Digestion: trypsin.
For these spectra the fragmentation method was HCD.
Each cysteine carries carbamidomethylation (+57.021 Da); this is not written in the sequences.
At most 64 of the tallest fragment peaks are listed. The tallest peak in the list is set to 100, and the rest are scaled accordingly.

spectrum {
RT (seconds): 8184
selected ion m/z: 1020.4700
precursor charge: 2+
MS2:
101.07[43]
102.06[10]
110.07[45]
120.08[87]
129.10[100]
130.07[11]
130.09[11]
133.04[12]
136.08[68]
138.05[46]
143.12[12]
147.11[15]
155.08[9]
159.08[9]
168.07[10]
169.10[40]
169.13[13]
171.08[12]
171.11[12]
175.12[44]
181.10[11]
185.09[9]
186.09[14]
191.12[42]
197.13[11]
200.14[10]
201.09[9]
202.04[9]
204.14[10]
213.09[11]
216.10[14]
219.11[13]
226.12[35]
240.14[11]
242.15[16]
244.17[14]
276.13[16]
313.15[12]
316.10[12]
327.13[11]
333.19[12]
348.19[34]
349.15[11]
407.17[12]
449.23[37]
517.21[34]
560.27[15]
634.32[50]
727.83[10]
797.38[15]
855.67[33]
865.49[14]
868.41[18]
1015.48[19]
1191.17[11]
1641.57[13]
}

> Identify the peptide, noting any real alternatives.
AFQGYNACIFAYGQTGSGK
Estimated confidence: confident, 99%

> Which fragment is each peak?
147.11: y1
204.14: y2
348.19: y4
449.23: y5
634.32: y7
797.38: y8
868.41: y9
1015.48: y10
219.11: b2
129.10: y1-18
130.09: y1-17
560.27: y6-17
191.12: a2
349.15: internal QGY
101.07: imm(Q)
120.08: imm(F)
133.04: imm(C(cam))
136.08: imm(Y)

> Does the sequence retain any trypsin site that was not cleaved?
None.

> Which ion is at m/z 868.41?
The m/z 868.41 peak is y9, meaning the last 9 residues (AYGQTGSGK), charge 1+.

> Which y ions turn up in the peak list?
y1, y2, y4, y5, y7, y8, y9 and y10.

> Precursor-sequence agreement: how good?
m/z (calc) = 1020.4676; error = +2.3 ppm.